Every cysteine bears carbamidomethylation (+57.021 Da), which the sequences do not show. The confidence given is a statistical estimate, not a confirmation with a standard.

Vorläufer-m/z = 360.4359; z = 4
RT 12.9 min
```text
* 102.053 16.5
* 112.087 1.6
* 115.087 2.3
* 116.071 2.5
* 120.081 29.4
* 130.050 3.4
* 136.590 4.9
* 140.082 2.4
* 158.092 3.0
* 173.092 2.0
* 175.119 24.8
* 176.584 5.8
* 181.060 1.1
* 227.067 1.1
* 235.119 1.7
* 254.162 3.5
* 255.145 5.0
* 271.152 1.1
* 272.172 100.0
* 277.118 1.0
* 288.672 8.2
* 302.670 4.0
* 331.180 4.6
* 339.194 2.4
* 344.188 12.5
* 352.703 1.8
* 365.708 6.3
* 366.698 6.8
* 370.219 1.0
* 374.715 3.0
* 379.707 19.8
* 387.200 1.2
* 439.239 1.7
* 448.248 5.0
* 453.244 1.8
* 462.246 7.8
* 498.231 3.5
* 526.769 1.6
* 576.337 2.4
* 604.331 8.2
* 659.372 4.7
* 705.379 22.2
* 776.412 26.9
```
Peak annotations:
175.119: y1
272.172: y2
136.590: y2++
387.200: y3
271.152: b3
370.219: b4
604.331: b6
302.670: b6++
705.379: b7
776.412: b8
462.246: b9++
526.769: b10++
158.092: y1-NH3
254.162: y2-H2O
255.145: y2-NH3
498.231: y4-H2O
344.188: b7-H2O++
379.707: b8-H2O++
453.244: b9-H2O++
576.337: a6
173.092: TA internal
235.119: PH internal
277.118: FE internal
112.087: imm(R-NH3)
120.081: imm(F)
Match: GGRVPHTAFEDPR, probability 99%
Mods: none
Elemental formula: C62H95N21O19
Mass error: +2.2 ppm
Explained intensity: 78%
Backbone bonds with an ion: 9 of 12
Species: Sordaria macrospora
Neutral mass: 1437.714 Da
Stretches of unproven order: G1-R3, P5-H6

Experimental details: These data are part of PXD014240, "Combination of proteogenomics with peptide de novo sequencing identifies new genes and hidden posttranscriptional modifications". The sample was obtained from Sordaria macrospora. Protease used: trypsin.